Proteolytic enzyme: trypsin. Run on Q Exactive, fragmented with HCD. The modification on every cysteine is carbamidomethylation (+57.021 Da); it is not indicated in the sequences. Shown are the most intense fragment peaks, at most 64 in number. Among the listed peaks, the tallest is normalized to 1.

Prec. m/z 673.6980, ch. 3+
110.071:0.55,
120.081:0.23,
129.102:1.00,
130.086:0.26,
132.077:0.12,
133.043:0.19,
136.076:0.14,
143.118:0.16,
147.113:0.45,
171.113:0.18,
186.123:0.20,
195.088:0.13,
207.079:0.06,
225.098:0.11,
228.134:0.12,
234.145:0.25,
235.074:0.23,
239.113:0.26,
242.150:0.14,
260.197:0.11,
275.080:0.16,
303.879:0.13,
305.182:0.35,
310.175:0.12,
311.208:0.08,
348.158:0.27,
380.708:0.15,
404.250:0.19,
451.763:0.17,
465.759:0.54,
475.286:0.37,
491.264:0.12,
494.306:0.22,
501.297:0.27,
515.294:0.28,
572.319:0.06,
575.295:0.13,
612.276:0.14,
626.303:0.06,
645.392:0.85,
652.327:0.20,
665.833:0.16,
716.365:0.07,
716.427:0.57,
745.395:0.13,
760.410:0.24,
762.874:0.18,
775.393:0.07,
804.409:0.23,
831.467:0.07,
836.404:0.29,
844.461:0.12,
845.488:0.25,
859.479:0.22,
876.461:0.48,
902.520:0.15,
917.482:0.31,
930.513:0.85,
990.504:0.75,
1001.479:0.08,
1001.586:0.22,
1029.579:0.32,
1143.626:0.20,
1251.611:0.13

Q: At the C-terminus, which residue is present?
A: Lysine, i.e. K.

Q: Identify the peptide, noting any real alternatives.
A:
1) GKFGRVDVAVNCAGIAVASK, high, 99%

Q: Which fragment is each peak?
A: y1-18 129.102; b9 930.513; y10 990.504; y8 716.427; b9(2+) 465.759; y9 876.461; y1 147.113; y5 475.286; y3 305.182; b10 1029.579; y18(2+) 917.482; b10(2+) 515.294; y1-17 130.086; y2 234.145; b7 760.410; immonium F 120.081; b8 859.479; a10 1001.586; b11 1143.626; b12(2+) 652.327; b2 186.123; y4 404.250; immonium C(cam) 133.043; VA internal 171.113; NC internal 275.080; VA-28 internal 143.118; a9 902.520; b7(2+) 380.708; AGI internal 242.150; b14(2+) 716.365; b11(2+) 572.319